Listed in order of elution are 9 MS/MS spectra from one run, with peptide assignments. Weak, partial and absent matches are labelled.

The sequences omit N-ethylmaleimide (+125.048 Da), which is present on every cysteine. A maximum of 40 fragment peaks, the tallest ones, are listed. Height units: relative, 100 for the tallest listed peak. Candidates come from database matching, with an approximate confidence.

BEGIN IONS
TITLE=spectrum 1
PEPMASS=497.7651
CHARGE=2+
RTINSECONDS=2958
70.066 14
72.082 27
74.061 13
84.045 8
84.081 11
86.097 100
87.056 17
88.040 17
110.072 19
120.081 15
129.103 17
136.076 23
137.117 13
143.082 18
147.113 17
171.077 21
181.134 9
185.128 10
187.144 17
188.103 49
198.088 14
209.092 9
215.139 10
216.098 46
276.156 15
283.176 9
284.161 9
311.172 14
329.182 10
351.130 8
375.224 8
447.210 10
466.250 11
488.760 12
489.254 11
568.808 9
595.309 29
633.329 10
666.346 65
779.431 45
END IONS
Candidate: NTLAGYVEK, 0.99
Elemental formula: C44H71N11O15
Intensity explained: 75%
From protein: Pre-mRNA-processing factor 17 (CDC40, Q9VD52)
Observed mass: 993.516 Da
Peak identities: immonium L/I at 86.097 | y6 at 666.346 | a2 at 188.103 | b2 at 216.098 | y7 at 779.431 | y5 at 595.309 | immonium V at 72.082 | immonium Y at 136.076 | y1-H2O at 129.103 | y1 at 147.113 | a1 at 87.056 | TL-CO internal at 187.144 | y2 at 276.156 | b2-H2O at 198.088 | b3-H2O at 311.172 | immonium T at 74.061 | parent-H2O(2+) at 488.760 | immonium K-NH3 at 84.081 | parent-NH3(2+) at 489.254 | LA internal at 185.128 | TL internal at 215.139 | b3 at 329.182 | immonium E-H2O at 84.045 | y3 at 375.224

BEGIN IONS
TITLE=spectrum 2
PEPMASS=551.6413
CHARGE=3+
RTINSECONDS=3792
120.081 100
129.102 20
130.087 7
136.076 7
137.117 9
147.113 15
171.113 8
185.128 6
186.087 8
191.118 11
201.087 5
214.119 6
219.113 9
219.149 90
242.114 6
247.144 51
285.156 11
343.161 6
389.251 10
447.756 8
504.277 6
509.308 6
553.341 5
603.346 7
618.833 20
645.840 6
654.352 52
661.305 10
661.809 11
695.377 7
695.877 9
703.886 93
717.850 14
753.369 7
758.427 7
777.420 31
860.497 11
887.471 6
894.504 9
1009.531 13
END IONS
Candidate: VFVANLDYKVDNKK, 0.99
Elemental formula: C76H121N19O22
Intensity explained: 82%
From protein: FI21236p1 (rump, Q9VHC7)
Observed mass: 1651.902 Da
Peak identities: immonium F at 120.081 | y12(2+) at 703.886 | a2 at 219.149 | y11(2+) at 654.352 | b2 at 247.144 | y13(2+) at 777.420 | y1-H2O at 129.102 | y10(2+) at 618.833 | y1 at 147.113 | y8 at 1009.531 | VAN internal at 285.156 | y3 at 389.251 | y7 at 894.504 | y12-NH3(2+) isotope at 695.877 | VA internal at 171.113 | y7(2+) at 447.756 | AN internal at 186.087 | y1-NH3 at 130.087 | immonium Y at 136.076 | y12-NH3(2+) at 695.377 | y5 at 603.346 | y4 at 504.277 | NLD internal at 343.161 | y11-NH3(2+) at 645.840

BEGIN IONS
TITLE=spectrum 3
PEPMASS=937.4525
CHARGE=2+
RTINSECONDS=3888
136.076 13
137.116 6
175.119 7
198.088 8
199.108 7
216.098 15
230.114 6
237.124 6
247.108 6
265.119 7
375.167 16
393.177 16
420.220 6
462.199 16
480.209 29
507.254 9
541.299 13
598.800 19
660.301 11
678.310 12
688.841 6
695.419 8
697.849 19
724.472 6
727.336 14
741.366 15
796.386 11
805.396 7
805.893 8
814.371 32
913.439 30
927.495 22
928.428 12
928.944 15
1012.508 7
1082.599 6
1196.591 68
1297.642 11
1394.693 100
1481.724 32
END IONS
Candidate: YTQSPTPSVVSGYSSASR, 0.99
Elemental formula: C80H124N22O30
Intensity explained: 89%
From protein: Protein unc-50 homolog (Unc50, Q9VHN5)
Observed mass: 1872.890 Da
Peak identities: y14 at 1394.693 | y12 at 1196.591 | y15 at 1481.724 | y8 at 814.371 | y9 at 913.439 | b4 at 480.209 | y14(2+) at 697.849 | y12(2+) at 598.800 | b3-H2O at 375.167 | b4-H2O at 462.199 | b3 at 393.177 | parent-NH3(2+) at 928.944 | QS internal at 216.098 | y15(2+) at 741.366 | y7 at 727.336 | immonium Y at 136.076 | b6 at 678.310 | b6-H2O at 660.301 | y16-H2O(2+) at 796.386 | y13 at 1297.642 | y5 at 507.254 | QS-H2O internal at 198.088 | y16(2+) isotope at 805.893 | PT internal at 199.108 | b2 at 265.119 | y10 at 1012.508 | y1 at 175.119 | y16(2+) at 805.396 | y4 at 420.220 | TQ internal at 230.114 | a2 at 237.124 | b2-H2O at 247.108 | y14-H2O(2+) at 688.841

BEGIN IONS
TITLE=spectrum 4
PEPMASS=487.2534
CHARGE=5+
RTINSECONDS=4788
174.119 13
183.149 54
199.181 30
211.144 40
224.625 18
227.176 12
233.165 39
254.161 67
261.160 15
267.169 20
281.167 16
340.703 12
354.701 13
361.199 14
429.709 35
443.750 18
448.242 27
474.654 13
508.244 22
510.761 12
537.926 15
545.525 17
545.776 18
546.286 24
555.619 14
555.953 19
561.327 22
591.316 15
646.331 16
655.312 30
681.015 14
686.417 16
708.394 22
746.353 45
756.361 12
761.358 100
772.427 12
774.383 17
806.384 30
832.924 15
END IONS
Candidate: RPHGLFITYNDRGHIFDVM[+15.9949]K, 0.90
Elemental formula: C110H166N32O29S
Intensity explained: 38%
From protein: Malic enzyme (Men-b, E1JIZ4)
Observed mass: 2431.231 Da
Peak identities: b2 at 254.161 | y5 at 655.312 | y13(2+) at 806.384 | b4 at 448.242 | b6 at 708.394 | b5 at 561.327 | y4 at 508.244 | b14(3+) isotope at 555.953 | b4(2+) at 224.625 | y13-CH4SO(2+) at 774.383 | b5(2+) at 281.167 | b10-H2O(2+) at 591.316 | y13(3+) at 537.926 | b14(2+) at 832.924 | b14(3+) at 555.619 | b6(2+) at 354.701

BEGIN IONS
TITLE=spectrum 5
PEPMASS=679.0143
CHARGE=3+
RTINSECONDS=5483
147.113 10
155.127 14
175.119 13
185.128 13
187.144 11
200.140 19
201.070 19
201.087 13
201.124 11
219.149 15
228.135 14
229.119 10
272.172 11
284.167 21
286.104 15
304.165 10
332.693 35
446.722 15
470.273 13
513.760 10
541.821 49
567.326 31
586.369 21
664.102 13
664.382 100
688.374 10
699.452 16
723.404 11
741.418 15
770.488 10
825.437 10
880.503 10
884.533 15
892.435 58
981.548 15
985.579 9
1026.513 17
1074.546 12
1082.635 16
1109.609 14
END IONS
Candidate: EGKIEAISESVCPPPTPR, 0.90
Elemental formula: C88H143N23O30S
Intensity explained: 52%
From protein: LD47970p (anon-WO0172774.58, Q9VTZ7)
Observed mass: 2034.021 Da
Peak identities: y6 at 664.382 | y7 at 892.435 | y6(2+) at 332.693 | y5 at 567.326 | y5(2+) at 284.167 | b10-H2O at 1026.513 | y7(2+) at 446.722 | b7 at 741.418 | AI internal at 185.128 | y4 at 470.273 | EA internal at 201.087 | y1 at 175.119 | b7-H2O at 723.404 | y2 at 272.172 | IS internal at 201.124 | b10-H2O(2+) at 513.760

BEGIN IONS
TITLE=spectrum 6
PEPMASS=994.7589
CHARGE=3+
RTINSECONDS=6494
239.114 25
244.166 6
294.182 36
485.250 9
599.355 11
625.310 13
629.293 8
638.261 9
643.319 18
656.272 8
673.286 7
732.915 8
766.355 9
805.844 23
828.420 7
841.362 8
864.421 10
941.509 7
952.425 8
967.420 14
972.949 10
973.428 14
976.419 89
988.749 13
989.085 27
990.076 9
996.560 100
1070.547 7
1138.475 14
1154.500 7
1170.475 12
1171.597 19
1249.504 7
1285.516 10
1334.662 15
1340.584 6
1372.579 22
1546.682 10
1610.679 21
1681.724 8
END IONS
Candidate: HTFVGTPCWM[+15.9949]APEVM[+15.9949]EQDHGYDFK, 0.90
Elemental formula: C133H184N32O41S3
Intensity explained: 47%
From protein: non-specific serine/threonine protein kinase (fray, A0A126GUV7)
Observed mass: 2981.255 Da
Peak identities: y2 at 294.182 | parent-NH3(3+) at 989.085 | b2 at 239.114 | y13(2+) at 805.844 | b11 at 1372.579 | y13 at 1610.679 | b6 at 643.319 | y9 at 1138.475 | parent-CH4SO(3+) at 973.428 | b6-H2O at 625.310 | parent-H2O(3+) at 988.749 | y18(2+) at 1170.475 | y10 at 1285.516 | y13-CH4SO at 1546.682 | y6 at 766.355 | b4 at 485.250 | y14(2+) at 841.362 | y5 at 629.293 | y14 at 1681.724 | y20(2+) at 1249.504 | b9 at 1154.500

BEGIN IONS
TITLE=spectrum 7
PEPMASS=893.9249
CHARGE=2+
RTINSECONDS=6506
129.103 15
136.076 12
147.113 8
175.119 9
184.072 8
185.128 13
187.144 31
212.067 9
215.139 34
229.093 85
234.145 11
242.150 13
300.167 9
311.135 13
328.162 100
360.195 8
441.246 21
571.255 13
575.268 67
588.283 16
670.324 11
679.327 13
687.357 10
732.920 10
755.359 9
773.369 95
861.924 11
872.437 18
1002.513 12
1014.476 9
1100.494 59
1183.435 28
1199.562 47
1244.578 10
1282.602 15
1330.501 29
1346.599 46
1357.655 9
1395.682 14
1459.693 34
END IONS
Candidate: NNVLM[+15.9949]VCVPTPEDSK, 0.99
Elemental formula: C75H123N19O27S2
Intensity explained: 76%
From protein: Nuclear pore complex protein Nup50 (Nup50, Q7K0D8)
Observed mass: 1785.835 Da
Peak identities: b3 at 328.162 | y7 at 773.369 | b2 at 229.093 | y5 at 575.268 | y9 at 1100.494 | y10 at 1199.562 | y11 at 1346.599 | y12 at 1459.693 | b4 at 441.246 | y8 at 872.437 | b5 at 588.283 | y1-H2O at 129.103 | y11-CH4SO at 1282.602 | y12-CH4SO at 1395.682 | b3-NH3 at 311.135 | b5-NH3 at 571.255 | b6-NH3 at 670.324 | y2 at 234.145 | parent-CH4SO(2+) at 861.924 | b8 at 1014.476 | y7-H2O at 755.359 | b2-NH3 at 212.067 | a3 at 300.167 | y1 at 147.113 | VLM[+15.9949] internal at 360.195

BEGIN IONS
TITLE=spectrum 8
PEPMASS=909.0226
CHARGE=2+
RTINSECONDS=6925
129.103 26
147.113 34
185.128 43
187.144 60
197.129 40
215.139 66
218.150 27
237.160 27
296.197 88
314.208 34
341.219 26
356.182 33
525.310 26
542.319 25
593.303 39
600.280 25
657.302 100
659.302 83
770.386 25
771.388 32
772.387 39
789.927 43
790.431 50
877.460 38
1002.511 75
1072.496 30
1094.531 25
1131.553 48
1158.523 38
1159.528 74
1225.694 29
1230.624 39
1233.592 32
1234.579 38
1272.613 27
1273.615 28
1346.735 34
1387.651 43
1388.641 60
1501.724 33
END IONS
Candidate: VRGGLLSNYLLGGEGLAK, 0.60
Observed mass: 1816.031 Da
Peak identities: y1 at 147.113 | y3-NH3 at 314.208 | b12-H2O at 1225.694 | y2 at 218.150 | y1-H2O at 129.103

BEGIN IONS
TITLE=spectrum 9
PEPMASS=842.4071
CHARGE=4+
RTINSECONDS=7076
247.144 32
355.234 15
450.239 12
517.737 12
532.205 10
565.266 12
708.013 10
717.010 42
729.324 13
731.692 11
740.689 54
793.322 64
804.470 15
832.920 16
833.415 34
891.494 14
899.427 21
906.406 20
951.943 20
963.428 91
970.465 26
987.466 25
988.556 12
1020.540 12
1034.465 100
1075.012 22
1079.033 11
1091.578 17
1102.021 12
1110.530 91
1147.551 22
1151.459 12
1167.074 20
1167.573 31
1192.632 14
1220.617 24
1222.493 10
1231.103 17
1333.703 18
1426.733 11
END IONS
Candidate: FVLSELGHADKLHNM[+15.9949]PDNNALAGLCDGM[+15.9949]VK, 0.90
Elemental formula: C144H228N40O47S3
Intensity explained: 71%
Observed mass: 3365.599 Da
Peak identities: y9 at 1034.465 | b20(2+) at 1110.530 | y8 at 963.428 | y6 at 793.322 | b20(3+) at 740.689 | b19(3+) at 717.010 | b2 at 247.144 | b21(2+) isotope at 1167.573 | y9-CH4SO at 970.465 | y10 at 1147.551 | b19(2+) at 1075.012 | y8-CH4SO at 899.427 | y7 at 906.406 | b21(2+) at 1167.074 | b23(2+) at 1231.103 | LAGL internal at 355.234 | y6-CH4SO at 729.324 | y5 at 565.266 | y9(2+) at 517.737 | y4 at 450.239 | b20-NH3(2+) at 1102.021

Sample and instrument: The sample comes from Drosophila melanogaster. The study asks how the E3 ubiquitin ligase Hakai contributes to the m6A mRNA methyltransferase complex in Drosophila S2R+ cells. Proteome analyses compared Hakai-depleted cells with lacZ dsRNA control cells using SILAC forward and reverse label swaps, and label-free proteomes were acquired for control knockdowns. Conditions of this sample: strain: S2R+; material: cells; silac mix: Hakai knockdown (heavy) vs lacZ control knockdown (light), forward. The digest was prepared with trypsin. Acquisition details: instrument Q Exactive Plus, fragmentation HCD.